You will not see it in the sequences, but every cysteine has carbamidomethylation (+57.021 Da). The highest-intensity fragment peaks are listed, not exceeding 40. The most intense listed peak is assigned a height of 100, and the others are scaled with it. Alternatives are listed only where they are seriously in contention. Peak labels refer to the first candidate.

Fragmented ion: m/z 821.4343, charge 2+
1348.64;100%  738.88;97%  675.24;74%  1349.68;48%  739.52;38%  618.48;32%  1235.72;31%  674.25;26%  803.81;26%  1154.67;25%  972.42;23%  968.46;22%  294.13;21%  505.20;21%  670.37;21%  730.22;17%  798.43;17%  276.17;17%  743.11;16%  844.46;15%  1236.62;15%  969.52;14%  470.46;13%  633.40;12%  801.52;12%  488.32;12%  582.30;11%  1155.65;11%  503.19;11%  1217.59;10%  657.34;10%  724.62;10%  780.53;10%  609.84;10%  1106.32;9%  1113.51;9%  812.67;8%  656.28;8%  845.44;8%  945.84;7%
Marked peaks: 294.13 (y2 +QF), 670.37 (y5 +K(+6.02)EL), 798.43 (y6 +Q), 968.46 (y8 +GI), 1154.67 (y9 +W), 488.32 (b5), 674.25 (b6 +W), 844.46 (b8 +GI), 972.42 (b9 +Q), 1235.72 (b11 +K(+6.02)E), 618.48 (b11++), 1348.64 (b12 +L), 675.24 (b12++), 738.88 (b13++ +Q), 276.17 (y2-H2O), 656.28 (b6-H2O), 1217.59 (b11-H2O), 812.67 (precursor-H2O++), 845.44 (b8 13C), 969.52 (y8 13C), 1155.65 (y9 13C), 1236.62 (b11 13C), 1349.68 (b12 13C)
Suggested sequence: SADTLWGIQK(+6.02)ELQF [0.99]
Modifications: a heavy SILAC label on K10; Chemical formula: C69[13C]6H114N18O23; Theoretical neutral mass: 1640.8506 Da; Share of listed intensity explained: 73%; From protein: L-lactate dehydrogenase A chain (Ldha, P06151); Organism: Mus musculus; Measured neutral mass: 1640.854 Da; Stretches of unproven order: S1-L5, G7-I8, K10-E11

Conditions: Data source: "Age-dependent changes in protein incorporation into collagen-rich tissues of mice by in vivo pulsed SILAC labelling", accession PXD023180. The biological material was derived from Mus musculus. Sample details: treatment: pulsed SILAC heavy lysine diet. Cleaved with trypsin. Fragmentation by CID. Expect fragment mass errors of up to 0.5 m/z.